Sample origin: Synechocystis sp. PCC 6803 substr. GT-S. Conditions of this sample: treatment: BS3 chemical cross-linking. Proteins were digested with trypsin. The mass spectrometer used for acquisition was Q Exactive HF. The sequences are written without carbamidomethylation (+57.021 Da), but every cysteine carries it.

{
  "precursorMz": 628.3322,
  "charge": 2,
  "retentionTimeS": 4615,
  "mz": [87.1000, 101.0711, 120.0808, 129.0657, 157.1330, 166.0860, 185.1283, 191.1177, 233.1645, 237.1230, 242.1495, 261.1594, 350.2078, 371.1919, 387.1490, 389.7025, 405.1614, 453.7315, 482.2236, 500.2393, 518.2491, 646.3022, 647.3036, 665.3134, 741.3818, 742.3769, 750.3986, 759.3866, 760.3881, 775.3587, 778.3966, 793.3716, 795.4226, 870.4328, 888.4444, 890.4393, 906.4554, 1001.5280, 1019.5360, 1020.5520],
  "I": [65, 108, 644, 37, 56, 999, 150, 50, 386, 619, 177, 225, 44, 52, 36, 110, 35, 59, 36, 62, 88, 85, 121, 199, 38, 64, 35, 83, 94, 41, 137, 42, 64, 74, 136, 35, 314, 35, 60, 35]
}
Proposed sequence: FLSSTELQIAF (almost certain, 99%)
PTMs: none
Explained intensity: 81%
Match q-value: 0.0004
Peptide ends: one end was not made by the enzyme
Identified fragments: Q immonium 101.0711, F immonium 120.0808, internal-IA-CO 157.1330, y1 166.0860, internal-IA 185.1283, a2 233.1645, y2 237.1230, internal-LQ 242.1495, b2 261.1594, y3 350.2078, internal-ELQ 371.1919, internal-SSTE 405.1614, b6-H2O 647.3036, b6 665.3134, a7 750.3986, b7-H2O 760.3881, b7 778.3966, b8-H2O 888.4444, b8 906.4554, b9-H2O 1001.5280, b9 1019.5360